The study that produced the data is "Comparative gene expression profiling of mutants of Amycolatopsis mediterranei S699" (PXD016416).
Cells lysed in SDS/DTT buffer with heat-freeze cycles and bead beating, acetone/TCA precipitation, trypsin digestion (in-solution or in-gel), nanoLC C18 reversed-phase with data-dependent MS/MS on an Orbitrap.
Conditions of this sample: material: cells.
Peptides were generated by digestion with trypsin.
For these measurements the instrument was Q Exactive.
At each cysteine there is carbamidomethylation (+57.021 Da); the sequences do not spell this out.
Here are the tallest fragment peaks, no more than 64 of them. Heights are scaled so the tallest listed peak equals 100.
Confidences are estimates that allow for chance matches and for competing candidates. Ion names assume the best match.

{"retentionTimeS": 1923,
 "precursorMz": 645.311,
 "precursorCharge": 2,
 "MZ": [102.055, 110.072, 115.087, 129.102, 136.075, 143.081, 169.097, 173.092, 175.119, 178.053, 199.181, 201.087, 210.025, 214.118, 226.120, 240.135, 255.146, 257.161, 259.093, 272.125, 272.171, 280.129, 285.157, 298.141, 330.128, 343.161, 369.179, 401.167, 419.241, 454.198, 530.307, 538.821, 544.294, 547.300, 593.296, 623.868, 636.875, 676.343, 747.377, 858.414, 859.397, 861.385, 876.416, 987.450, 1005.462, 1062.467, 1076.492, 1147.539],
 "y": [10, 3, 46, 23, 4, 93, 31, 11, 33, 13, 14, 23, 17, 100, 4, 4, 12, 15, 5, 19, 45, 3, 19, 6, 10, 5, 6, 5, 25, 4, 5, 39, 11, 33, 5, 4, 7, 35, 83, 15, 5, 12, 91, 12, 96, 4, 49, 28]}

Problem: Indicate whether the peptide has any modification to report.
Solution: The answer is no.

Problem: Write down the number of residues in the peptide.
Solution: Residue count: 12.

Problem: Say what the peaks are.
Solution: b3+ at 214.12, y8+ at 1005.46, b2+ at 143.08, y7+ at 876.42, y6+ at 747.38, y9+ at 1076.49, a2+ at 115.09, y2+ at 272.17, y5+ at 676.34, y4+ at 547.30, y1+ at 175.12, y10+ at 1147.54, y3+ at 419.24, int AE at 201.09, b4+ at 285.16, int AAE at 272.13, y7-H2O+ at 858.41, a4+ at 257.16, y8-H2O+ at 987.45, y2-NH3+ at 255.15, int AE-CO at 173.09, imm. E at 102.06, int AEE at 330.13, int AAAE at 343.16, int EE at 259.09, y7-NH3+ at 859.40, int AAEE at 401.17

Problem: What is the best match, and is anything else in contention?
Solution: AAAAEEAEQFPR
Est. probability: 0.99

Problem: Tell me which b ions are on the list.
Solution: b2, b3 and b4.